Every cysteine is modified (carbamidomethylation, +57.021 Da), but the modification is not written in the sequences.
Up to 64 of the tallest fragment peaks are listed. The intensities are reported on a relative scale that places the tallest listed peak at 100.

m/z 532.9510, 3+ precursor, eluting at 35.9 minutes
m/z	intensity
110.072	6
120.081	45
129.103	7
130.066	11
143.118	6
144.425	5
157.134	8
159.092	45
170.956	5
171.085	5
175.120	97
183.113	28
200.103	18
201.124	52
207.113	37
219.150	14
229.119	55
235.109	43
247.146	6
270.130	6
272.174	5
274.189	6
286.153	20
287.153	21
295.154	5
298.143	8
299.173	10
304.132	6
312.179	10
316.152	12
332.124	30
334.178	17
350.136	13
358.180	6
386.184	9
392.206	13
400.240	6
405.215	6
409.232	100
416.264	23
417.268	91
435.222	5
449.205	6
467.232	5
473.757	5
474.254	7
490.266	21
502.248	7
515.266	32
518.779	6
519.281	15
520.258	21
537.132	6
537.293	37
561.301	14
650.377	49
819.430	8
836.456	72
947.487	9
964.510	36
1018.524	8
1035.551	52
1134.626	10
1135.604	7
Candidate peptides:
- LDSFVAQWLQPHR | 99%
Matched intensity: 70%
Cleavages seen: 11 of 12
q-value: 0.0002
Protein's organism: Homo sapiens
Observed mass: 1595.831 Da
Residues the ladder does not order: L1-D2
Peak annotations:
409.232 → y3+
175.120 → y1+
836.456 → y6+
229.119 → b2+
1035.551 → y8+
201.124 → a2+
650.377 → y5+
159.092 → immonium W
120.081 → immonium F
235.109 → SF internal
207.113 → SF-CO internal
537.293 → y4+
964.510 → y7+
332.124 → DSF-H2O internal
200.103 → AQ internal
334.178 → SFV internal
519.281 → y4-H2O+
219.150 → FV-CO internal
392.206 → y3-NH3+
350.136 → DSF internal
316.152 → b3+
299.173 → VAQ internal
312.179 → y2+
1134.626 → y9+
947.487 → y7-NH3+
386.184 → AQW internal
298.143 → b3-H2O+
1018.524 → y8-NH3+
819.430 → y6-NH3+
405.215 → SFVA internal
449.205 → DSFV internal
110.072 → immonium H
247.146 → FV internal
295.154 → y2-NH3+

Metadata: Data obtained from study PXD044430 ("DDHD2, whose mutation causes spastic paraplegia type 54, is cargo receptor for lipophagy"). The sample comes from Homo sapiens. Sample details: strain: 293T; material: cell lysate; genotype: FLAG-DDHD2 overexpression; treatment: oleic acid; extract: anti-FLAG immunoprecipitation. The sample was digested using trypsin. Precursors were fragmented using HCD; instrument: Orbitrap Fusion Lumos.